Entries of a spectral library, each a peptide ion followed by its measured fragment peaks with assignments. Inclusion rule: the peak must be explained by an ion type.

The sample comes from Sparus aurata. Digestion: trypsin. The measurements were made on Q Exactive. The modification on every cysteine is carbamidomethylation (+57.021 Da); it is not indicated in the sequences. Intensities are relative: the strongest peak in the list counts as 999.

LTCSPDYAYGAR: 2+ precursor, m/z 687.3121
133.043: 321 (imm(C(cam)))
175.119: 160 (y1)
187.144: 292 (a2)
197.129: 100 (b2-H2O)
213.087: 149 (int PD)
215.139: 208 (b2)
220.076: 178 (int CS-CO)
248.070: 145 (int CS)
303.177: 165 (y3)
357.159: 212 (b3-H2O)
456.713: 145 (y8 2+)
466.241: 145 (y4)
537.278: 98 (y5)
700.340: 461 (y6)
815.366: 157 (y7)
912.422: 999 (y8)
999.453: 396 (y9)
1159.485: 159 (y10)
Conf.: confident